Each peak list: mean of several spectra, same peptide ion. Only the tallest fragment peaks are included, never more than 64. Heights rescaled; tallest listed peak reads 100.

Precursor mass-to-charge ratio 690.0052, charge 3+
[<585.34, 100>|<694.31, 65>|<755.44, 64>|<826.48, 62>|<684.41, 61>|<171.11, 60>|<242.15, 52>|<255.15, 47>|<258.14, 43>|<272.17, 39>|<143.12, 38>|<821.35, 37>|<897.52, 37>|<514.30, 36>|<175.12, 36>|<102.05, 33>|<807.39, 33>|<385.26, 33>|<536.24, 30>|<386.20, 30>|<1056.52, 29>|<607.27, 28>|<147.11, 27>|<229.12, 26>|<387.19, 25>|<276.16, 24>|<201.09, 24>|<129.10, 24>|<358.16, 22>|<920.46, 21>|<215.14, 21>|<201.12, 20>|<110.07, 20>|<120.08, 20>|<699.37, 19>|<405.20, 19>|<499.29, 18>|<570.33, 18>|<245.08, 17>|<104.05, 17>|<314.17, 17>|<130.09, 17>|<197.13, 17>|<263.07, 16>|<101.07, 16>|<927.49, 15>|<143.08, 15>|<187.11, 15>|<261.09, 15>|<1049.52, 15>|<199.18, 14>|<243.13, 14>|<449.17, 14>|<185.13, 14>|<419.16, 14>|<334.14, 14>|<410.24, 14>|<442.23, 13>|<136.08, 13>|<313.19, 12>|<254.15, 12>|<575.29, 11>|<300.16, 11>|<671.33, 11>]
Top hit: VAAM(ox)SVMDVVELISAMEEK (60%); else VAAMSVM(ox)DVVELISAMEEK (35%)
The fragments leave the site open.
Protein match: Large ribosomal subunit protein bL12 (rplL, P0A7K2)
Matched peaks (top candidate): 694.31 is y(6) | 171.11 is b(2) | 242.15 is b(3) | 258.14 is y(2)-18 | 143.12 is a(2) | 821.35 is b(8) | 102.05 is E immonium | 807.39 is y(7) | 536.24 is y(4) | 607.27 is y(5) | 147.11 is y(1) | 387.19 is y(3)-18 | 276.16 is y(2) | 129.10 is y(1)-18 | 405.20 is y(3) | 104.05 is M immonium | 314.17 is int. DVV | 130.09 is y(1)-17 | 1049.52 is y(9) | 419.16 is int. SAME | 334.14 is int. M(ox)SV | 575.29 is b(6)

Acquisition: Organism of origin: Escherichia coli. Fragmentation technique: HCD.